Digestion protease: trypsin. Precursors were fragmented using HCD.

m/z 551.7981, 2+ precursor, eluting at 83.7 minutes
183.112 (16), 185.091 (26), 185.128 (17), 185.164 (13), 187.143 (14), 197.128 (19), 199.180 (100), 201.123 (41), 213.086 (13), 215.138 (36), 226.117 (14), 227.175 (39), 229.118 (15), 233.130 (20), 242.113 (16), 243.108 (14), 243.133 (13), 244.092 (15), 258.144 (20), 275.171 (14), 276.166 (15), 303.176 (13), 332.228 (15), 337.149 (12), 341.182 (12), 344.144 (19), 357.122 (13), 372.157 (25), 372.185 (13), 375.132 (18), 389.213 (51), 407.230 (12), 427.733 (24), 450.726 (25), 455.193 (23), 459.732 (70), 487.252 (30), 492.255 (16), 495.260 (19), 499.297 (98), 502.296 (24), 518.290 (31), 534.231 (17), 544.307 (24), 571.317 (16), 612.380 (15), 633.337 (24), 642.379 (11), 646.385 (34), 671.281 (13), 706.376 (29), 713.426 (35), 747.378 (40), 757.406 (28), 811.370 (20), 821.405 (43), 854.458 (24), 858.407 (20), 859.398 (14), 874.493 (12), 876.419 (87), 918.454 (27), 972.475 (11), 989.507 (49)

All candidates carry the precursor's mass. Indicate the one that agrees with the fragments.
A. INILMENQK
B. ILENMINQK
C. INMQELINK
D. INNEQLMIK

Result: B, ILENMINQK. Matches (b and y ions) = 4 for A, 9 for B, 2 for C and 2 for D.

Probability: 99%
Marked peaks: {"275.171": "y2+", "389.213": "y3+", "502.296": "y4+", "633.337": "y5+", "747.378": "y6+", "876.419": "y7+", "989.507": "y8+", "495.260": "y8++", "227.175": "b2+", "258.144": "y2-NH3+", "372.185": "y3-NH3+", "858.407": "y7-H2O+", "859.398": "y7-NH3+", "972.475": "y8-NH3+", "199.180": "a2+", "357.122": "ENM-H2O internal", "375.132": "ENM internal"}